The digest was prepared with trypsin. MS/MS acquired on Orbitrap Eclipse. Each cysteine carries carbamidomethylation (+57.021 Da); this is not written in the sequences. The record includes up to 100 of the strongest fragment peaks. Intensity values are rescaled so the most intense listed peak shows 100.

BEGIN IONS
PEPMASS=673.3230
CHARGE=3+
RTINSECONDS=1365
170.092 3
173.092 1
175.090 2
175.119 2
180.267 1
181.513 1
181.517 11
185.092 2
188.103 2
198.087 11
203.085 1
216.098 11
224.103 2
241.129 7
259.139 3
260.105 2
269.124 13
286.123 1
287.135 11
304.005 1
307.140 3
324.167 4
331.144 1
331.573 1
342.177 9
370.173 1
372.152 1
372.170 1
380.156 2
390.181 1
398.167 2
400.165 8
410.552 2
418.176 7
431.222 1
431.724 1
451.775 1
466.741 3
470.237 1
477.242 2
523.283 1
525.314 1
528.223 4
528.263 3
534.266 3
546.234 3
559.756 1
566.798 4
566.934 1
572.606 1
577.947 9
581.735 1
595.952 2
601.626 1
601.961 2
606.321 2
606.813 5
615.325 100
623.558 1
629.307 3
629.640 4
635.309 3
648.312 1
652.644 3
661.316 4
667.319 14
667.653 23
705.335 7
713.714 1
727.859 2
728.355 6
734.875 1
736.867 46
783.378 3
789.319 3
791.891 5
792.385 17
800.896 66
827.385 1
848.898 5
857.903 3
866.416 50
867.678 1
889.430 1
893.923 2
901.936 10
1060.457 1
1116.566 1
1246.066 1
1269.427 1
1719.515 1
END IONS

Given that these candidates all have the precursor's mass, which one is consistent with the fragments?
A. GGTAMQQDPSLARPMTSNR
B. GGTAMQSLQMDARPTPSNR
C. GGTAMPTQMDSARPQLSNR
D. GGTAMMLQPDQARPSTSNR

Answer: A
Match counts for b and y ions: 17 for A, 9 for B, 7 for C and 10 for D.

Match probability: 99%
Peak assignments: 173.092 -> int TA; 175.090 -> int AM-CO; 175.119 -> y1; 185.092 -> int PS; 188.103 -> a3; 198.087 -> b3-H2O; 203.085 -> int AM; 216.098 -> b3; 259.139 -> a4; 260.105 -> int MQ; 269.124 -> b4-H2O; 287.135 -> b4; 331.144 -> int AMQ; 372.152 -> int QQD; 390.181 -> a5; 400.165 -> b5-H2O; 418.176 -> b5; 431.222 -> y7++; 431.724 -> y7++ M+1; 466.741 -> y8++; 477.242 -> y4; 523.283 -> y9++; 525.314 -> int PSLAR; 528.223 -> b6-H2O; 546.234 -> b6; 566.798 -> y10++; 601.626 -> y16+++; 601.961 -> y16+++ M+1; 606.321 -> y11-H2O++; 606.813 -> y11-NH3++; 615.325 -> y11++; 635.309 -> y17+++; 648.312 -> b13-H2O++; 667.319 -> precursor-H2O+++; 667.653 -> precursor-NH3+++; 705.335 -> y6; 727.859 -> y13-H2O++; 728.355 -> y13-NH3++; 736.867 -> y13++; 789.319 -> b8; 791.891 -> y14-H2O++; 792.385 -> y14-NH3++; 800.896 -> y14++; 857.903 -> y15-NH3++; 866.416 -> y15++; 901.936 -> y16++